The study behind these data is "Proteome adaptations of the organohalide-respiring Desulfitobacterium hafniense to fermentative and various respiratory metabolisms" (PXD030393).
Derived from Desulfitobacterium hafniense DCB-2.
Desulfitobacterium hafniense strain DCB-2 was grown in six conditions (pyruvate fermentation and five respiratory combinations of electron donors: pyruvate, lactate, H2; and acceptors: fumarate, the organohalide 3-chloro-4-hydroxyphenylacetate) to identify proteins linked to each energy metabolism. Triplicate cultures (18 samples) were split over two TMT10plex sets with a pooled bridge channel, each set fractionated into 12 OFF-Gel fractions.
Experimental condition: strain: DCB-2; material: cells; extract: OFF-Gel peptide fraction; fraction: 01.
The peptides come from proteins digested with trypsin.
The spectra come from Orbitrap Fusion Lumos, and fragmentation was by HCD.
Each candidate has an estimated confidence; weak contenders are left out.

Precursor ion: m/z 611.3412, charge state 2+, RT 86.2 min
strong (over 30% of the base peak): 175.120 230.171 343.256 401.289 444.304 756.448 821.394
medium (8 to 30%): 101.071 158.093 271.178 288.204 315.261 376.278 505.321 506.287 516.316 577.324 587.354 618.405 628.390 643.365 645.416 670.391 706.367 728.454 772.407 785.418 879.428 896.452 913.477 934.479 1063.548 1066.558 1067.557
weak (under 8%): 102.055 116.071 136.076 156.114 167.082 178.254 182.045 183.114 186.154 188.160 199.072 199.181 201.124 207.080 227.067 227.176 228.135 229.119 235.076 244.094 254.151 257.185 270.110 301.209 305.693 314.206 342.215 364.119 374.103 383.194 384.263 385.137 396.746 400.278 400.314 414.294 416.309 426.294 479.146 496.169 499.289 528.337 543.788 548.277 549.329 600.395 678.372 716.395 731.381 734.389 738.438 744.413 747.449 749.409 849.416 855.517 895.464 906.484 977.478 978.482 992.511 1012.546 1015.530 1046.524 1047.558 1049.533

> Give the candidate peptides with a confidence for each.
1. [TMT6plex]-LM[Dioxidation]AEDILR (0.90)

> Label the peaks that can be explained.
102.06 → imm. E
158.09 → y1-NH3
175.12 → y1
230.17 → intact tag
271.18 → y2-NH3
288.20 → y2
315.26 → a1
343.26 → b1
364.12 → int M[Dioxidation]AE
384.26 → y3-NH3
401.29 → y3
479.15 → int M[Dioxidation]AED
499.29 → y4-NH3
506.29 → b2
516.32 → y4
549.33 → a3
577.32 → b3
678.37 → a4
706.37 → b4
716.40 → y6
821.39 → b5
879.43 → y7
906.48 → a6
934.48 → b6
1047.56 → b7

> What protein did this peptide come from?
Rubrerythrin (Dhaf_2235, B8FSQ7), residues 113 to 120.

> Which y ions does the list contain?
y1, y2, y3, y4, y6 and y7.